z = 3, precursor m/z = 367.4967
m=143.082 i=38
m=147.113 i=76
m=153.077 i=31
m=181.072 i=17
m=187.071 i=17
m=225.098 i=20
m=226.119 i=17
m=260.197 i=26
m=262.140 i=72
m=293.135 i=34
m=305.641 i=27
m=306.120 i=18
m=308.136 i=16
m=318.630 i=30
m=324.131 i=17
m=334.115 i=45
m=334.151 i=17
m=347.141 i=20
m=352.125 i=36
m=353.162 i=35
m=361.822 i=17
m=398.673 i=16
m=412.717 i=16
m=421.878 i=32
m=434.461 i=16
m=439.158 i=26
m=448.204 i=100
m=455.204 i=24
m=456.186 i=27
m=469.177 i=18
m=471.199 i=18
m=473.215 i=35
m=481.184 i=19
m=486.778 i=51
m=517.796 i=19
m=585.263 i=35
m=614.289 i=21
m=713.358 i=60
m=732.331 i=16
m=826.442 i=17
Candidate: (+43.01)-HSTFHGEDK
Conf.: outside chance
Close rivals: none in contention
Peaks accounted for: y(1) = 147.113, y(2) = 262.140, y(4) = 448.204, y(5) = 585.263, y(5)(2+) = 293.135, y(6) = 732.331, b(1) = 181.072, a(1) = 153.077, precursor-NH3(3+) = 361.822, internal-HGE-H2O = 306.120, internal-HGE = 324.131, internal-HGED = 439.158, internal-FHGE = 471.199, internal-STFH = 473.215

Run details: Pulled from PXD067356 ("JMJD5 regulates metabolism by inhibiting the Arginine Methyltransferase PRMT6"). Species listed for the study: Homo sapiens and Mus musculus. Sample details: genotype: JMJD5 wild type. The proteins were cleaved with trypsin. Instrument used: Orbitrap Fusion Lumos. Fragmentation used: HCD.